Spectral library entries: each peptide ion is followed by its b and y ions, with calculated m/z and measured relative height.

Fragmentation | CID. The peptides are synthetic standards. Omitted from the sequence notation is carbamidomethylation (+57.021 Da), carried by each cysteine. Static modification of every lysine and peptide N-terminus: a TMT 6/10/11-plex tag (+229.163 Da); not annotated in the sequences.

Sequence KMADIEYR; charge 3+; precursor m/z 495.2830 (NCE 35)
175.119 ... 20 (y1)
294.218 ... 20 (b1++)
338.182 ... 420 (y2)
359.738 ... 20 (b2++)
395.257 ... 30 (b3++)
452.770 ... 350 (b4++)
509.312 ... 60 (b5++)
573.833 ... 1000 (b6++)
580.309 ... 120 (y4)
655.365 ... 70 (b7++)
766.373 ... 10 (y6)

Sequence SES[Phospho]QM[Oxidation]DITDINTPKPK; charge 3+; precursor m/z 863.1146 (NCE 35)
376.276 ... 20 (y1)
446.245 ... 20 (b2)
464.323 ... 60 (y4++)
473.328 ... 40 (y2)
514.847 ... 70 (y5++)
571.869 ... 20 (y6++)
628.411 ... 180 (y7++)
685.924 ... 10 (y8++)
736.448 ... 30 (y9++)
792.990 ... 80 (y10++)
830.586 ... 1000 (y3)
927.639 ... 70 (y4)
988.050 ... 30 (y13++)
1003.364 ... 20 (b6)
1028.687 ... 20 (y5)
1058.008 ... 20 (b14++)
1116.448 ... 10 (b7)
1142.730 ... 30 (y6)
1217.496 ... 20 (b8)
1332.523 ... 30 (b9)

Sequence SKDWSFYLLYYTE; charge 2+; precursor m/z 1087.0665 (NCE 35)
605.337 ... 50 (b6++)
674.460 ... 20 (b2)
686.869 ... 230 (b7++)
688.319 ... 60 (y5)
743.411 ... 630 (b8++)
789.487 ... 170 (b3)
799.953 ... 1000 (b9++)
801.403 ... 180 (y6)
881.484 ... 800 (b10++)
963.016 ... 330 (b11++)
964.466 ... 60 (y7)
975.566 ... 30 (b4)
1013.540 ... 250 (b12++)
1062.598 ... 30 (b5)
1209.667 ... 40 (b6)
1372.730 ... 40 (b7)
1384.646 ... 20 (y10)
1485.814 ... 60 (b8)
1598.898 ... 60 (b9)
1761.962 ... 20 (b10)

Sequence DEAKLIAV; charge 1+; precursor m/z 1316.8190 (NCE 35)
474.240 ... 20 (b2)
545.277 ... 20 (b3)
772.549 ... 50 (y5)
843.586 ... 70 (y6)
902.535 ... 390 (b4)
972.629 ... 240 (y7)
1015.619 ... 680 (b5)
1128.703 ... 1000 (b6)
1199.740 ... 670 (b7)